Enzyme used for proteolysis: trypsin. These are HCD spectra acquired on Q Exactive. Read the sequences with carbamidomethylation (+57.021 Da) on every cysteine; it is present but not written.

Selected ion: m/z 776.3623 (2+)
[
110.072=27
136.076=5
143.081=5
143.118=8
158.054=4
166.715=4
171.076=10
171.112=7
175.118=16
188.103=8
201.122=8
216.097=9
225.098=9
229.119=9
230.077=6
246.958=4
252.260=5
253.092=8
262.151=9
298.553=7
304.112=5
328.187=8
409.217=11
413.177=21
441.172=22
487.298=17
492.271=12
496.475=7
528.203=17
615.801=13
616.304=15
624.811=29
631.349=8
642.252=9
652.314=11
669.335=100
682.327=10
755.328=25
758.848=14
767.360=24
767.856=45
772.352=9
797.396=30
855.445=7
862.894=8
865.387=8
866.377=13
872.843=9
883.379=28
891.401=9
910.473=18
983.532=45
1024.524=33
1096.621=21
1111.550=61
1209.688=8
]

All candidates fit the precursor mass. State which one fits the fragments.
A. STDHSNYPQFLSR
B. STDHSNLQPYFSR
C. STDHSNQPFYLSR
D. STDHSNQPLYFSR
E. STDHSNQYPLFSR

B, peptide STDHSNLQPYFSR.

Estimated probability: 99%
Ions assigned: 175.118: y1 | 262.151: y2 | 409.217: y3 | 669.335: y5 | 797.396: y6 | 910.473: y7 | 1024.524: y8 | 1111.550: y9 | 624.811: y10++ | 682.327: y11++ | 304.112: b3 | 441.172: b4 | 528.203: b5 | 642.252: b6 | 755.328: b7 | 883.379: b8 | 652.314: y5-NH3 | 615.801: y10-H2O++ | 616.304: y10-NH3++ | 171.076: b2-H2O | 865.387: b8-H2O | 866.377: b8-NH3 | 413.177: a4 | 767.360: p-H2O++ | 767.856: p-NH3++ | 225.098: int(HS) | 253.092: int(DH) | 110.072: Imm-H | 136.076: Imm-Y